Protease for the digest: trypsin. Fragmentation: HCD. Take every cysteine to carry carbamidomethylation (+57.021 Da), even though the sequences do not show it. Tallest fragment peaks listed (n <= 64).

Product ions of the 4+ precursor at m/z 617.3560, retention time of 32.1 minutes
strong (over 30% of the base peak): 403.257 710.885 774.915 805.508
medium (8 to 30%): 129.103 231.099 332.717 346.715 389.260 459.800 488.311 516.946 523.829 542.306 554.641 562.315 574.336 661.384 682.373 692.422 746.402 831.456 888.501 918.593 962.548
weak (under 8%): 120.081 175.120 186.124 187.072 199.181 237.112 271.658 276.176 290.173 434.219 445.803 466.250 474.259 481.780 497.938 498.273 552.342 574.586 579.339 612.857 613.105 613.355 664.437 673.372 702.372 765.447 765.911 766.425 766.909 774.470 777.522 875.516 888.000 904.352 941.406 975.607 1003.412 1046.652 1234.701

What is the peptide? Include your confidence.
ATHRLLLLGAGESGKSTIVKQMR (99%)

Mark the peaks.
y(1) 175.120 | y(3) 434.219 | y(4) 562.315 | y(5) 661.384 | y(6) 774.470 | y(7) 875.516 | y(8) 962.548 | y(8)++ 481.780 | y(10)++ 574.336 | y(11) 1234.701 | y(12)++ 682.373 | y(13)++ 710.885 | y(13)+++ 474.259 | y(14)++ 746.402 | y(14)+++ 497.938 | y(15)++ 774.915 | y(15)+++ 516.946 | y(16)++ 831.456 | y(16)+++ 554.641 | y(17)++ 888.000 | y(21)+++ 765.447 | b(4) 466.250 | b(5) 579.339 | b(5)++ 290.173 | b(6) 692.422 | b(6)++ 346.715 | b(7) 805.508 | b(7)++ 403.257 | b(8) 918.593 | b(8)++ 459.800 | b(9) 975.607 | b(9)++ 488.311 | b(10) 1046.652 | b(10)++ 523.829 | b(11)++ 552.342 | y(12)-H2O++ 673.372 | y(13)-NH3++ 702.372 | y(15)-H2O++ 765.911 | precursor-H2O++++ 612.857 | precursor-NH3++++ 613.105 | int GK 186.124 | int GE 187.072 | y(14)+++ iso1 498.273 | precursor-NH3++++ iso1 613.355 | y(17)++ iso1 888.501